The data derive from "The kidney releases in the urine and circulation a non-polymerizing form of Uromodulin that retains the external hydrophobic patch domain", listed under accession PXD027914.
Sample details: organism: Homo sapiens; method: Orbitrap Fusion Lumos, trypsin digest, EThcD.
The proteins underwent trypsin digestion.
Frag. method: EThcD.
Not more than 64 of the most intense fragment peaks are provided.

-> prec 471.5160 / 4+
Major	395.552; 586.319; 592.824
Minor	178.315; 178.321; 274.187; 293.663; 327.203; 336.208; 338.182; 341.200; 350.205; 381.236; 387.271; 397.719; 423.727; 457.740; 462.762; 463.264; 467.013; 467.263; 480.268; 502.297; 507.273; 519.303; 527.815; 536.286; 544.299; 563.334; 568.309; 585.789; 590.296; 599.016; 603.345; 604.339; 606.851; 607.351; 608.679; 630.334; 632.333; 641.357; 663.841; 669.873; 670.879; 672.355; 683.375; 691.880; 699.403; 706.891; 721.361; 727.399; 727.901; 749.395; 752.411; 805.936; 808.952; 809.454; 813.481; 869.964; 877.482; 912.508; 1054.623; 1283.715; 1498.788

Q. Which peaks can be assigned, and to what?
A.
| m/z | ion |
|---|---|
| 274.187 | c2 |
| 293.663 | b5++ |
| 341.200 | b6-H2O++ |
| 350.205 | b6++ |
| 381.236 | z3 |
| 387.271 | c3 |
| 395.552 | y10+++ |
| 423.727 | y7++ |
| 462.762 | b8++ |
| 463.264 | b8++ isotope |
| 467.013 | p-H2O++++ |
| 467.263 | p-NH3++++ |
| 480.268 | y8++ |
| 502.297 | c4 |
| 519.303 | b9++ |
| 527.815 | c9++ |
| 536.286 | z9++ |
| 544.299 | z4 |
| 563.334 | c10++ |
| 568.309 | b5-H2O |
| 586.319 | b5 |
| 592.824 | y10++ |
| 603.345 | c5 |
| 606.851 | c11++ |
| 607.351 | c11++ isotope |
| 641.357 | z11++ |
| 670.879 | c12++ |
| 672.355 | z5 |
| 691.880 | z12++ |
| 699.403 | b6 |
| 749.395 | z13++ |
| 752.411 | c13++ |
| 805.936 | z14++ |
| 808.952 | c14++ |
| 809.454 | c14++ isotope |
| 813.481 | c7 |
| 869.964 | z15++ |
| 877.482 | c15++ |
| 1054.623 | c9 |
| 1498.788 | z13+H |

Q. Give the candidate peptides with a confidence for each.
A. KQIDTLPQIASQYLHK (0.99)

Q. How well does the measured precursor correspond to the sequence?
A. The computed m/z is 471.5151; the error is therefore +1.9 ppm.

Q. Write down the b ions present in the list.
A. b5, b6, b8 and b9.

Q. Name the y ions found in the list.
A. y7, y8 and y10.

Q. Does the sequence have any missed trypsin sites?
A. 1 in total, after K1.